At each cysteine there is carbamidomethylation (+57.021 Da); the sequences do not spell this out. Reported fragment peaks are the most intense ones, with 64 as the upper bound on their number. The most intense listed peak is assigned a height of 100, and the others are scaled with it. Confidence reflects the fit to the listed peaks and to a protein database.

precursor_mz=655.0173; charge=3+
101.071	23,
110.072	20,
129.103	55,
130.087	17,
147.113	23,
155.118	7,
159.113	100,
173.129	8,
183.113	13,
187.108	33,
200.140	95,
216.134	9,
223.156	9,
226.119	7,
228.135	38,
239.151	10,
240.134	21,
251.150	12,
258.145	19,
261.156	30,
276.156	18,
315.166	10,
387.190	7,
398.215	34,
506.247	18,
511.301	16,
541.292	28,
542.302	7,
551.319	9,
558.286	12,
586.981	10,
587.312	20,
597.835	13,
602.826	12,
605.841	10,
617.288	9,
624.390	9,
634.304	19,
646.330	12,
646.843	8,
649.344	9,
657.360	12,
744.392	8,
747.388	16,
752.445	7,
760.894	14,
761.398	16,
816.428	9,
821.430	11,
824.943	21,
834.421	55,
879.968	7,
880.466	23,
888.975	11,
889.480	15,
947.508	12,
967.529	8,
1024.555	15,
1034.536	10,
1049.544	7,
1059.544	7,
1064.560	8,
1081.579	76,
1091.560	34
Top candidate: SVQKDVSKGSISIQTEEK
Certainty: 0.99
Also possible: -
Elemental formula: C82H143N23O32
Calculated monoisotopic mass: 1962.0269 Da
Mass error: +1.6 ppm
Explained intensity: 62%
Bonds covered: 15 of 17
Taxon: Homo sapiens
Neutral mass: 1962.030 Da
Stretches of unproven order: S1-V2, T15-E16
Assignments:
| m/z | ion |
|---|---|
| 147.11 | y1 |
| 276.16 | y2 |
| 506.25 | y4 |
| 634.30 | y5 |
| 747.39 | y6 |
| 834.42 | y7 |
| 947.51 | y8 |
| 1034.54 | y9 |
| 1091.56 | y10 |
| 760.89 | y14++ |
| 824.94 | y15++ |
| 888.98 | y16++ |
| 187.11 | b2 |
| 315.17 | b3 |
| 558.29 | b5 |
| 657.36 | b6 |
| 744.39 | b7 |
| 129.10 | y1-H2O |
| 130.09 | y1-NH3 |
| 258.15 | y2-H2O |
| 387.19 | y3-H2O |
| 816.43 | y15-NH3++ |
| 879.97 | y16-H2O++ |
| 880.47 | y16-NH3++ |
| 159.11 | a2 |
| 649.34 | precursor-NH3+++ |
| 200.14 | internal VQ-CO |
| 216.13 | internal SK |
| 228.14 | internal VQ |
| 101.07 | Imm-Q |
| 761.40 | y14++ M+1 |
| 889.48 | y16++ M+1 |

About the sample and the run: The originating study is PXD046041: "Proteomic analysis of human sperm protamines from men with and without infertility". The sample analysed here came from Homo sapiens. Sample conditions: material: sperm; extract: acid-extracted protamines, gel bands of protamine 1 and 2. The protease used was trypsin. MS used: Orbitrap Fusion Lumos.